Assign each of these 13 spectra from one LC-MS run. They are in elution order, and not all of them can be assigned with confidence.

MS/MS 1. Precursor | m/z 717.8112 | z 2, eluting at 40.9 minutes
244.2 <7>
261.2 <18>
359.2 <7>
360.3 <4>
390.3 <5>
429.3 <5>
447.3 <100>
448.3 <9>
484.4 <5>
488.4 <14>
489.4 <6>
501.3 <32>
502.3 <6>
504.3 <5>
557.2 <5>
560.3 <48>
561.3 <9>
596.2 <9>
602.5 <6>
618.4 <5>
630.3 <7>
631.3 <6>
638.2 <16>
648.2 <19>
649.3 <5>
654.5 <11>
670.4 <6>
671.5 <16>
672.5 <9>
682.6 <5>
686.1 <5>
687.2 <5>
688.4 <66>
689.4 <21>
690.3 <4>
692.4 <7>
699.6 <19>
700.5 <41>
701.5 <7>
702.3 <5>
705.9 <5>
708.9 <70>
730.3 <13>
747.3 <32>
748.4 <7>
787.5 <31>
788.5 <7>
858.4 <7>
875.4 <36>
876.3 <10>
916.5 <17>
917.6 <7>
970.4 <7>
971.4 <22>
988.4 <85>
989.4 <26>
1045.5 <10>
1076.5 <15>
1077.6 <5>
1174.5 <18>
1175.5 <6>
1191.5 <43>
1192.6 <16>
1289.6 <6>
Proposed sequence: GE[Carbamidomethyl]DC[Carbamidomethyl]EVQIGENK (prob. 0.35) or [Carbamidomethyl]-GEDC[Carbamidomethyl]EVQIGENK (prob. 0.30)
Positional isomers that this scan does not fully resolve.
Assignments, taking the likeliest candidate:
y2: 261.2
b3: 359.2
y3: 390.3
y4-H2O: 429.3
y4: 447.3
y4 isotope: 448.3
y5: 560.3
y5 isotope: 561.3
y10 2+: 596.2
b5-H2O: 630.3
b5: 648.2
b5 isotope: 649.3
y6-H2O: 670.4
y6: 688.4
y6 isotope: 689.4
prec-H2O 2+: 708.9
b6-NH3: 730.3
b6: 747.3
b6 isotope: 748.4
y7: 787.5
y7 isotope: 788.5
b7-NH3: 858.4
b7: 875.4
b7 isotope: 876.3
y8: 916.5
y8 isotope: 917.6
b8-H2O: 970.4
b8-NH3: 971.4
b8: 988.4
b8 isotope: 989.4
b9: 1045.5
y9: 1076.5
y9 isotope: 1077.6
b10: 1174.5
b10 isotope: 1175.5
y10: 1191.5
y10 isotope: 1192.6

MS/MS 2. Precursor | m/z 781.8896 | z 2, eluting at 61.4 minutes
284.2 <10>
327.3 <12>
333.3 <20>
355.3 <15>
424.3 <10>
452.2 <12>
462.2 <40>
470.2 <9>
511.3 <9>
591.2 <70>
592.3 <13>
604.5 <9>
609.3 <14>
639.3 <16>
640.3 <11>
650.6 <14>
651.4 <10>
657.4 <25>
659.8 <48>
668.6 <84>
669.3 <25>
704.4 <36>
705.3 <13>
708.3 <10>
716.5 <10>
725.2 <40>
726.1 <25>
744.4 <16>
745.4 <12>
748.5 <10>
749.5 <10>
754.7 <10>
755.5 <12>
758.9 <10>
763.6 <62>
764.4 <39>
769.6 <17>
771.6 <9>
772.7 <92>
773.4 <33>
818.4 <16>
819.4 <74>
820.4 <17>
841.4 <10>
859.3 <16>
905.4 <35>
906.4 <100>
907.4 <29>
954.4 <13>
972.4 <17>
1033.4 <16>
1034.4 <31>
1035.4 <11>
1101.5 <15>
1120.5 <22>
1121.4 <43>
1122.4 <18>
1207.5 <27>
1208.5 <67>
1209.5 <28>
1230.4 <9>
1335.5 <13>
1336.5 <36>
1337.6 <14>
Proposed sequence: ILGASSQSN[Deamidated]LEETGR (prob. 0.99)
Molecular formula: C63H107N19O27
Monoisotopic mass: 1561.7584 Da
Intensity explained: 65%
Assignments:
b3: 284.2
y3: 333.3
b4: 355.3
b5-H2O: 424.3
y4: 462.2
b6-H2O: 511.3
y5: 591.2
y5 isotope: 592.3
b7-H2O: 639.3
b7: 657.4
y13 2+: 668.6
y6: 704.4
y6 isotope: 705.3
y14 2+: 725.2
b8: 744.4
prec-H2O 2+: 772.7
y7: 819.4
y7 isotope: 820.4
b9-H2O: 841.4
b9: 859.3
y8: 906.4
y8 isotope: 907.4
b10-H2O: 954.4
b10: 972.4
y9: 1034.4
y9 isotope: 1035.4
b11: 1101.5
y10: 1121.4
y10 isotope: 1122.4
y11: 1208.5
y11 isotope: 1209.5
b12: 1230.4
y13: 1336.5
y13 isotope: 1337.6

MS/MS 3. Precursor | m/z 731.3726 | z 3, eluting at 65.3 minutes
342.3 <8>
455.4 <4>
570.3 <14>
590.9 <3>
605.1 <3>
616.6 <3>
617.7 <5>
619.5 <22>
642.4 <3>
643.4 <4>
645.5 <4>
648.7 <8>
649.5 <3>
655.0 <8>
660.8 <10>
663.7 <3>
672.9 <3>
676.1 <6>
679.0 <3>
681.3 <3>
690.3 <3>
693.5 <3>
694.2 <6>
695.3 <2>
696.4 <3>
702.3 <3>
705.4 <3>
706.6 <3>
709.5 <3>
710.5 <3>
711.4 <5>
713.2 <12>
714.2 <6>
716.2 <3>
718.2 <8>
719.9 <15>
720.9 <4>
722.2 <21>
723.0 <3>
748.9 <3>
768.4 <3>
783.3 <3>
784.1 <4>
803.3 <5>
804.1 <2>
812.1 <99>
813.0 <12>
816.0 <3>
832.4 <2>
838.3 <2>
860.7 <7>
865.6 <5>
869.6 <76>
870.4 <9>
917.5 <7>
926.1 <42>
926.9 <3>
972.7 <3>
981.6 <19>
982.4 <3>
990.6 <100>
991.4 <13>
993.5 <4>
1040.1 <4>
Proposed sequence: IVEIN[Deamidated]GTNIGNENHQQVVGR (prob. 0.85)
Molecular formula: C91H150N30O33
Monoisotopic mass: 2191.0982 Da
Intensity explained: 58%
Assignments:
b3: 342.3
b4: 455.4
b5: 570.3
y10 2+: 590.9
y11 2+ or b12-H2O 2+: 619.5
y18 3+: 660.8
y15 2+: 812.1
y16 2+: 869.6
y17 2+: 926.1
y18 2+: 990.6
y19 2+: 1040.1

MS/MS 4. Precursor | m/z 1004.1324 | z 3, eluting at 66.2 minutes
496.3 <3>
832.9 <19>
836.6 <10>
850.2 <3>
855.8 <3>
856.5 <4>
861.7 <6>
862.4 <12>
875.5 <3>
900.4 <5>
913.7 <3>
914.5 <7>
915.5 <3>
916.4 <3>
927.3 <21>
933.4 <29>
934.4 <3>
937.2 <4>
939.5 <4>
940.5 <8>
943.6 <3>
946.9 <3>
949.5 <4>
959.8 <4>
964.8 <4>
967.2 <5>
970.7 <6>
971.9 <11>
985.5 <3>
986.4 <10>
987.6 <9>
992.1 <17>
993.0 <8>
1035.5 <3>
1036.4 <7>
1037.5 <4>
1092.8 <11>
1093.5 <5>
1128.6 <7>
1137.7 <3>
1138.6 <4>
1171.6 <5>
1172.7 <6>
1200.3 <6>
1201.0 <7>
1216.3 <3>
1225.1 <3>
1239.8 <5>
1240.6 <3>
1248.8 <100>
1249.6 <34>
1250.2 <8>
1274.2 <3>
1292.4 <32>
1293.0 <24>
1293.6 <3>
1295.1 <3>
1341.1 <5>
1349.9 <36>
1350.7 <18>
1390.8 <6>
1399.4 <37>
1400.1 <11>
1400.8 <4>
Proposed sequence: VLVDSPGSANQN[Deamidated]RPNC[Carbamidomethyl]YTSIQEDTSEK (prob. 0.50) or VLVDSPGSANQNRPN[Deamidated]C[Carbamidomethyl]YTSIQEDTSEK (prob. 0.15) or VLVDSPGSAN[Deamidated]QNRPNC[Carbamidomethyl]YTSIQEDTSEK (prob. 0.10) or VLVDSPGSANQNRPNC[Carbamidomethyl]YTSIQEDTSEK at M+1 (prob. 0.05)
Assignments, taking the likeliest candidate:
b5-H2O: 496.3
y14 2+ or y7: 836.6
y23 3+: 862.4
y15 2+: 914.5
b10: 940.5
y8: 949.5
y16 2+: 971.9
y9: 1036.4
y9 isotope: 1037.5
y18 2+: 1092.8
y19 2+: 1128.6
y10: 1137.7
y22 2+: 1248.8
b23 2+: 1274.2
y23 2+: 1292.4
y24 2+: 1349.9
y25 2+: 1399.4

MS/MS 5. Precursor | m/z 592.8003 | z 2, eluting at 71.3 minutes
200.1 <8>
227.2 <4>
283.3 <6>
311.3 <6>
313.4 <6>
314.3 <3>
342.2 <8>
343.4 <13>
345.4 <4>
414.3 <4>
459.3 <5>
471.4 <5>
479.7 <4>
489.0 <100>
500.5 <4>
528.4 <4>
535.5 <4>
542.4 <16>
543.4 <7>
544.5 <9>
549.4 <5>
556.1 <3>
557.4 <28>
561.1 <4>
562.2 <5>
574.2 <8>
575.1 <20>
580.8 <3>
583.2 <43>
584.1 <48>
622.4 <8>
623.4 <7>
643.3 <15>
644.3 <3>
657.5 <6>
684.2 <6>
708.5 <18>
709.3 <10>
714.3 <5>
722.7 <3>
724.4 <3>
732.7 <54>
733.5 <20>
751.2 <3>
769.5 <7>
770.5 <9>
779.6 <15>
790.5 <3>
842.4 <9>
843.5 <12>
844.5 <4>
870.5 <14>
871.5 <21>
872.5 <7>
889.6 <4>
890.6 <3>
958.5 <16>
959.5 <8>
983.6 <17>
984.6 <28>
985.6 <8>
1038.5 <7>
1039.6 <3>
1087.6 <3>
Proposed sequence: PEDWDAKPVK (prob. 0.99)
Molecular formula: C54H81N13O17
Monoisotopic mass: 1183.5873 Da
Intensity explained: 28%
Assignments:
b2: 227.2
b3: 342.2
y3: 343.4
y4: 471.4
b4: 528.4
y5: 542.4
y5 isotope: 543.4
y9 2+: 544.5
prec-H2O 2+: 584.1
b5: 643.3
b5 isotope: 644.3
y6: 657.5
b6: 714.3
b7: 842.4
y7: 843.5
y7 isotope: 844.5
y8: 958.5
y8 isotope: 959.5
b9: 1038.5
b9 isotope: 1039.6
y9: 1087.6

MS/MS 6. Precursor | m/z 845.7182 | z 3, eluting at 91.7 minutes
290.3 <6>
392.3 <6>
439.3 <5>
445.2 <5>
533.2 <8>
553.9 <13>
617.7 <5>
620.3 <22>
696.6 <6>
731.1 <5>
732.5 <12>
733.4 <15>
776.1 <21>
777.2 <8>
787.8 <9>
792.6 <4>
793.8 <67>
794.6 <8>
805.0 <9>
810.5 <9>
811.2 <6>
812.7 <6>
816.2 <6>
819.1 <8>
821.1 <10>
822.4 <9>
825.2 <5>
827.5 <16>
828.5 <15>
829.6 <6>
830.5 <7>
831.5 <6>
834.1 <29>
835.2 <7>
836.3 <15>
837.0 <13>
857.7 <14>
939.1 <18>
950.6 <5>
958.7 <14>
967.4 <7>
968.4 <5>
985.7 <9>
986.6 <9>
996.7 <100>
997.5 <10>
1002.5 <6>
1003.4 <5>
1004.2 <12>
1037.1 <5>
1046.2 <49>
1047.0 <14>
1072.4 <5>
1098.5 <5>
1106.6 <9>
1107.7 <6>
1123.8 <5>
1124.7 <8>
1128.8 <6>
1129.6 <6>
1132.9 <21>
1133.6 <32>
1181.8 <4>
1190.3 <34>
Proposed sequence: GVNC[Propionamide]VDYYSGGDKPYLISGADDR (prob. 0.90)
Molecular formula: C109H163N29O39S
Monoisotopic mass: 2534.1384 Da
Intensity explained: 56%
Assignments:
y2: 290.3
b4: 445.2
y5: 533.2
y10 2+: 553.9
y6: 620.3
y14 2+: 732.5
y7: 733.4
y15 2+: 776.1
y21 3+: 793.8
b7: 822.4
y16 2+: 857.7
y17 2+: 939.1
b17 2+: 958.7
b8-H2O: 967.4
b8: 985.7
y18 2+: 996.7
y19 2+: 1046.2
b9: 1072.4
y10: 1106.6
y10 isotope: 1107.7
b21 2+: 1123.8
y20 2+: 1132.9
y21 2+: 1190.3

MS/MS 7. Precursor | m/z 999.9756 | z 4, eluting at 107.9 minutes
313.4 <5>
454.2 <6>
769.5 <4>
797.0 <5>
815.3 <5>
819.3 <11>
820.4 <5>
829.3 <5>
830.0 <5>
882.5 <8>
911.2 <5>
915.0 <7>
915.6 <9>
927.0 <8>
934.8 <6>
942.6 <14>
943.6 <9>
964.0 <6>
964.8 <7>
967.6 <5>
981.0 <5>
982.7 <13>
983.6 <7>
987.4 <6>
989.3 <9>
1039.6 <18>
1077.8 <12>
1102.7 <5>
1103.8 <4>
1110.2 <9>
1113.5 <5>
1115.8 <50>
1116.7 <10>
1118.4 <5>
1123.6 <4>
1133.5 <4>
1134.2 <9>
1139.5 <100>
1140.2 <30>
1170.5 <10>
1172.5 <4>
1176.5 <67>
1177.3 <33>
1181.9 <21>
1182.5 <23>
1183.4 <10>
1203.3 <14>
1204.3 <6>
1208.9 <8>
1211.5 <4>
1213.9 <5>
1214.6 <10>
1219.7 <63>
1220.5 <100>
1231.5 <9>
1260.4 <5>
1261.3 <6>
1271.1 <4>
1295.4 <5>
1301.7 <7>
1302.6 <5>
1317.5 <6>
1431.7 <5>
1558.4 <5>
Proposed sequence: LGGILQANDGNC[Propionamide]HLDSNGMYTDSSNKDYPSLSQIAVK (prob. 0.65)
Assignments:
b5: 454.2
y15 2+: 819.3
b9: 882.5
y17 2+: 927.0
y9: 942.6
y9 isotope: 943.6
y28 3+: 1039.6
y29 3+: 1077.8
y20 2+: 1102.7
y30 3+: 1115.8
b21 2+: 1123.6
y31 3+: 1139.5
y32 3+: 1181.9
y22 2+: 1203.3
y33 3+: 1219.7
y11: 1220.5
y36 3+: 1295.4
y28 2+: 1558.4

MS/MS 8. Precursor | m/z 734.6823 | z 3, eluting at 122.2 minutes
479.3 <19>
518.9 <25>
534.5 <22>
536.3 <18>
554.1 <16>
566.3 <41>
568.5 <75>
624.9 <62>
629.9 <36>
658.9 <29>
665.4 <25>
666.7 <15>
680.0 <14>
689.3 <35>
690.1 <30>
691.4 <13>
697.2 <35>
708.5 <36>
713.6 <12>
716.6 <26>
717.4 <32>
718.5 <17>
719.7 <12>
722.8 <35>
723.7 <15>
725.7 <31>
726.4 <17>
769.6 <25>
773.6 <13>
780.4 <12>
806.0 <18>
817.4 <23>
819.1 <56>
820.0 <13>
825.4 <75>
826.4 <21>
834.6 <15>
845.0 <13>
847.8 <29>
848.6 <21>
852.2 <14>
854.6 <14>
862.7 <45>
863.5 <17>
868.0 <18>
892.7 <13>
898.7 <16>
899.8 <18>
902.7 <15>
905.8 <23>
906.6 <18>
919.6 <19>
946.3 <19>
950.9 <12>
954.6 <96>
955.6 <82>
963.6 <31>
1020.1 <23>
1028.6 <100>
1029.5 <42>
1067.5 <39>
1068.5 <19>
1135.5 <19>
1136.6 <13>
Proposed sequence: IGHIDPNC[Propionamide]DVIEC[Carbamidomethyl]VSNAFK (prob. 0.70)
Assignments:
y4: 479.3
b9 2+: 518.9
y9 2+: 534.5
b5: 536.3
y5: 566.3
b10 2+: 568.5
b11 2+: 624.9
y6: 665.4
b12 2+: 689.3
y18 3+: 697.2
b13 2+: 769.6
b14 2+: 819.1
y7: 825.4
y7 isotope: 826.4
b15 2+: 862.7
b16 2+: 919.6
y8: 954.6
b18 2+: 1028.6
y9: 1067.5
y9 isotope: 1068.5
b10: 1135.5
b10 isotope: 1136.6

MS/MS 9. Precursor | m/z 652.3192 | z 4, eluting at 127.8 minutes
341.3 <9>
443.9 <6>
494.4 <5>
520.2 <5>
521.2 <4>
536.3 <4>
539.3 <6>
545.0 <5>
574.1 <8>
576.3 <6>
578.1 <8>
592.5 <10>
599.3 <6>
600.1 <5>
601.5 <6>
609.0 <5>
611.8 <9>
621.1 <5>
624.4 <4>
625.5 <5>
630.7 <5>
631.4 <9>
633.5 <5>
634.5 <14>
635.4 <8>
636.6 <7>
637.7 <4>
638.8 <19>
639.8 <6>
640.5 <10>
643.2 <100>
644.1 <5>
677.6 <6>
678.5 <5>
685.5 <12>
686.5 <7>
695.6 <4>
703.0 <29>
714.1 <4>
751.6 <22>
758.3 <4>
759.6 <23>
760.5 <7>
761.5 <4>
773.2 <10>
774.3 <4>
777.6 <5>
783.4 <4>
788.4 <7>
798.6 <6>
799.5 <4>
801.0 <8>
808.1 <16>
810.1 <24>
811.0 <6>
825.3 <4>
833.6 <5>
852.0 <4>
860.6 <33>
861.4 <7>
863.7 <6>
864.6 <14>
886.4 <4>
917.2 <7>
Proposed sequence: SRDIDGEITTLTSYLNTDYGKDK at M+1 (prob. 0.80)
Assignments:
y15 3+: 574.1
b11-H2O 2+: 592.5
y16 3+: 611.8
y12 2+: 703.0
y13 2+: 759.6
b7: 773.2
b7 isotope: 774.3
y14 2+: 810.1
y15 2+: 860.6
b8: 886.4

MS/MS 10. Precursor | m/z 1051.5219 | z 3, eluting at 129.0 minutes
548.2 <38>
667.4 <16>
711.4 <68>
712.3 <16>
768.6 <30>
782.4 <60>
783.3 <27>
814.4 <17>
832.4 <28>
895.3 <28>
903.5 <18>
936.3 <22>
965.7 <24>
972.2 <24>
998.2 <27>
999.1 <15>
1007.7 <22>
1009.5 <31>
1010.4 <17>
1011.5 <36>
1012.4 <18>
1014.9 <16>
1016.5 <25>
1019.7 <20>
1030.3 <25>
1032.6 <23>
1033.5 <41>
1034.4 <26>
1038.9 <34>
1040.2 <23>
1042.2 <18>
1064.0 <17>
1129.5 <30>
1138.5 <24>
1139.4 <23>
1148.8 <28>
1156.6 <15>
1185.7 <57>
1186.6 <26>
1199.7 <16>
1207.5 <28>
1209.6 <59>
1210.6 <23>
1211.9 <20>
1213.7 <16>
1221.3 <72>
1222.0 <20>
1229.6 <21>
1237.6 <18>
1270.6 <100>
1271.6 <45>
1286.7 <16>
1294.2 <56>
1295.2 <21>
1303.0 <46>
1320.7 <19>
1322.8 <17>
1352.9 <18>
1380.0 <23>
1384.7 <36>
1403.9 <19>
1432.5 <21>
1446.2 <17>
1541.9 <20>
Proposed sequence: RQIGIVSQEPVLFDC[Carbamidomethyl]SIAENIAYGDNSR at M+1 (prob. 0.99)
Molecular formula: C135H215N39O46S
Monoisotopic mass: 3150.5404 Da
Intensity explained: 44%
Assignments:
y5: 548.2
b6: 667.4
y6: 711.4
y6 isotope: 712.3
y7: 782.4
y7 isotope: 783.3
y8: 895.3
b17 2+: 972.2
b18 2+: 1007.7
y9: 1009.5
y9 isotope: 1010.4
b9: 1011.5
b9 isotope: 1012.4
b20 2+: 1129.5
y10: 1138.5
b21 2+: 1185.7
y21 2+: 1199.7
b11: 1207.5
y11: 1209.6
y11 isotope: 1210.6
b22 2+: 1221.3
b23 2+: 1303.0
b12: 1320.7
y12: 1322.8
b26 2+: 1446.2

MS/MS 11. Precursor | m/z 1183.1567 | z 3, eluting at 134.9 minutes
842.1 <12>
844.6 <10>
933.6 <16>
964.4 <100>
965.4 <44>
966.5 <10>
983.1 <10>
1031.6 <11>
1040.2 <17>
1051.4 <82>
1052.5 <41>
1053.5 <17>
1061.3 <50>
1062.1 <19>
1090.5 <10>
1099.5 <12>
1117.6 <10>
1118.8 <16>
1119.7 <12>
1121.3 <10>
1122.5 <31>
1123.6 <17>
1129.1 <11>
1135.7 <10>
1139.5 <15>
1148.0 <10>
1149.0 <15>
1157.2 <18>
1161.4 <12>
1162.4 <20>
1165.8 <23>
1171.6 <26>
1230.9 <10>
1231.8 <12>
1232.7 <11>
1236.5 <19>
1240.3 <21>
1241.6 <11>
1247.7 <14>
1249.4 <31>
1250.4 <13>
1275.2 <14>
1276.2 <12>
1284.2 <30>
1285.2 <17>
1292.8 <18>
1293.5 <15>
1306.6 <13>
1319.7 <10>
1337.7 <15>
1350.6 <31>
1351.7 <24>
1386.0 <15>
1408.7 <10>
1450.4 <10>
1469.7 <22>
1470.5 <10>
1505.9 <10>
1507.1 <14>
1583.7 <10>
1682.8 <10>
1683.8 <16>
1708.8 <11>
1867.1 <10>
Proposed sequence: SEGDFDH[Carbamidomethyl]WFGAYNVGEDDVNNASPEEAEAYR (prob. 0.30) or [Carbamidomethyl]-SEGDFDHWFGAYNVGEDDVNNASPEEAEAYR (prob. 0.15) or SEGDFD[Carbamidomethyl]HWFGAYNVGEDDVNNASPEEAEAYR (prob. 0.10) or SEGD[Carbamidomethyl]FDHWFGAYNVGEDDVNNASPEEAEAYR (prob. 0.10)
Positional isomers that this scan does not fully resolve.
Assignments, taking the likeliest candidate:
b14 2+: 842.1
y17 2+: 933.6
y8: 964.4
y8 isotope: 965.4
y18 2+: 983.1
y19 2+: 1040.2
y9: 1051.4
y9 isotope: 1052.5
b19-H2O 2+: 1090.5
b19 2+: 1099.5
y10: 1122.5
y10 isotope: 1123.6
y21 2+: 1157.2
y11: 1236.5
b22 2+: 1249.4
b23 2+: 1292.8
b11: 1306.6
y12: 1350.6
y12 isotope: 1351.7
b12: 1469.7
b12 isotope: 1470.5
y26 2+: 1507.1
b13: 1583.7
b14: 1682.8

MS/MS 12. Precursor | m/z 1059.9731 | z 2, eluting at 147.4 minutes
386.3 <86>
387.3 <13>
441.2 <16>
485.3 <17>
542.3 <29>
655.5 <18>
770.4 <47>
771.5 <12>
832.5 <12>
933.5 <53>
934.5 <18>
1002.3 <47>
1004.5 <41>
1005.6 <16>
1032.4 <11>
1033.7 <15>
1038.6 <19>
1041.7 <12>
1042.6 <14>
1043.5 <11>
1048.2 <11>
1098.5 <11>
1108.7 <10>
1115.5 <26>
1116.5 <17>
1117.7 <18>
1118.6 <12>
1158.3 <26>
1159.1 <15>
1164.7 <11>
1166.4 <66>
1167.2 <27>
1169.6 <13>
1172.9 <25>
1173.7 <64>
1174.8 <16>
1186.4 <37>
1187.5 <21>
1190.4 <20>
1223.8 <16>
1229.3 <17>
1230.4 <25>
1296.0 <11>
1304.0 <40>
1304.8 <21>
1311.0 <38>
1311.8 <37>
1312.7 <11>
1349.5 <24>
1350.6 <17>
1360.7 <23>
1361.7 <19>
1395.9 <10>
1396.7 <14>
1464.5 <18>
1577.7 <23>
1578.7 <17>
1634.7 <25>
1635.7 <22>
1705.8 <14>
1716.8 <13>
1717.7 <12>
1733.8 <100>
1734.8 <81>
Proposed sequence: [Carbamidomethyl]-YYDEMNELAYDLGVPNR (prob. 0.70)
Assignments:
y3: 386.3
y3 isotope: 387.3
y4: 485.3
y5: 542.3
y6: 655.5
y7: 770.4
y7 isotope: 771.5
y8: 933.5
y8 isotope: 934.5
b7: 1002.3
y9: 1004.5
y9 isotope: 1005.6
b8-NH3: 1098.5
b8: 1115.5
b8 isotope: 1116.5
y10: 1117.7
y10 isotope: 1118.6
b9: 1186.4
b9 isotope: 1187.5
b10: 1349.5
b10 isotope: 1350.6
y12: 1360.7
y12 isotope: 1361.7
b11: 1464.5
b12: 1577.7
b12 isotope: 1578.7
b13: 1634.7
b13 isotope: 1635.7
a14: 1705.8
b14-NH3: 1716.8
b14: 1733.8
b14 isotope: 1734.8

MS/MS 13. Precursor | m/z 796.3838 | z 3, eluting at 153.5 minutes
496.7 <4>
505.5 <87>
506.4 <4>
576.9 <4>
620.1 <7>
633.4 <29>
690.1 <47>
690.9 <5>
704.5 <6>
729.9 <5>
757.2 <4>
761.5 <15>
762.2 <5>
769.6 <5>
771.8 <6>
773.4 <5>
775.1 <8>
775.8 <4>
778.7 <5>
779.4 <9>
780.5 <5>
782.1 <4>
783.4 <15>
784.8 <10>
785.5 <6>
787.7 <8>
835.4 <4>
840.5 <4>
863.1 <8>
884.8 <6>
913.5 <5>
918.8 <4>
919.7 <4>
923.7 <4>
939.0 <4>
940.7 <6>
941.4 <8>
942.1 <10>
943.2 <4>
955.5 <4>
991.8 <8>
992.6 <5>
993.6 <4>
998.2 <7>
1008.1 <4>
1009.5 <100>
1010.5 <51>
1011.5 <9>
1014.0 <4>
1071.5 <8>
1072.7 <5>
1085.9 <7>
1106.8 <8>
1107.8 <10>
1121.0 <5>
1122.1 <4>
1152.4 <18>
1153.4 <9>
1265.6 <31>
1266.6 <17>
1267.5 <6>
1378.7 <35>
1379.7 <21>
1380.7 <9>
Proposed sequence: VFIMD[Methyl]NC[Carbamidomethyl]EELIPEYLNFAR (prob. 0.20) or VFIMDNC[Carbamidomethyl]E[Methyl]ELIPEYLNFAR (prob. 0.20)
Positional isomers that this scan does not fully resolve.
Assignments, taking the likeliest candidate:
y8 2+: 505.5
b9 2+: 576.9
b10 2+: 633.4
b11 2+: 690.1
y6: 783.4
y8: 1009.5
y8 isotope: 1010.5
b9: 1152.4
b9 isotope: 1153.4
b10: 1265.6
b10 isotope: 1266.6
b11: 1378.7
b11 isotope: 1379.7

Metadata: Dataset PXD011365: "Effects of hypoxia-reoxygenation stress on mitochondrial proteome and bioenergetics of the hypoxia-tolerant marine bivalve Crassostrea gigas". Organism of origin: Magallana gigas. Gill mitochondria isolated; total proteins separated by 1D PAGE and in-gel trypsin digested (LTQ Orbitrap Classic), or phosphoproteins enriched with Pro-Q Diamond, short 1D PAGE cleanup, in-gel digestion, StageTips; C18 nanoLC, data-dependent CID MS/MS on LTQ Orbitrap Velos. Sample conditions: material: gill mitochondria; extract: phosphoprotein-enriched mitochondrial proteins. For digestion, trypsin was used. Tandem mass spectra were obtained by CID. MS2 resolution: low (0.5 m/z tolerance).